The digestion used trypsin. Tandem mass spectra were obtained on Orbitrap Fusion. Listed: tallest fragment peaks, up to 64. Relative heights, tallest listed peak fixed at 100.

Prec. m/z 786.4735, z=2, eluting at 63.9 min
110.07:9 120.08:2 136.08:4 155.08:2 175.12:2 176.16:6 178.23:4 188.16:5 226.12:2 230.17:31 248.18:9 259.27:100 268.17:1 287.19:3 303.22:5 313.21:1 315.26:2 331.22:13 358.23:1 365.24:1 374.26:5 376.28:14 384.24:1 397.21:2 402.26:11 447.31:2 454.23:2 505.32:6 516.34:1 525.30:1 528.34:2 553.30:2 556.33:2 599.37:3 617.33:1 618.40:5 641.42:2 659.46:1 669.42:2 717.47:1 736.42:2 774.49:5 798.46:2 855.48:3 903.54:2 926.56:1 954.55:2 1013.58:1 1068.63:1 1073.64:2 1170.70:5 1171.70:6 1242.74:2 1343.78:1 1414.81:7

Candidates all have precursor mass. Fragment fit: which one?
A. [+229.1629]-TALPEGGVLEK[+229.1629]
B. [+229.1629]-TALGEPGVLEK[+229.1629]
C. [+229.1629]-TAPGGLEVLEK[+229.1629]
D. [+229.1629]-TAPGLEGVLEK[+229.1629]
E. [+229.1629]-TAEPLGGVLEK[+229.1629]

[+229.1629]-TAPGLEGVLEK[+229.1629], candidate D. Count the b and y ions that match: 11 for A, 11 for B, 11 for C, 15 for D and 11 for E.

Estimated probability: 99%
Assignments:
376.28	y1
505.32	y2
618.40	y3
717.47	y4
774.49	y5
903.54	y6
1073.64	y8
1170.70	y9
331.22	b1
402.26	b2
556.33	b4
669.42	b5
798.46	b6
855.48	b7
954.55	b8
384.24	b2-H2O
303.22	a1
374.26	a2
528.34	a4
641.42	a5
926.56	a8
226.12	int(APG)
268.17	int(PGL)
397.21	int(PGLE)
454.23	int(PGLEG)
553.30	int(PGLEGV)
230.17	whole tag
1171.70	y9 13C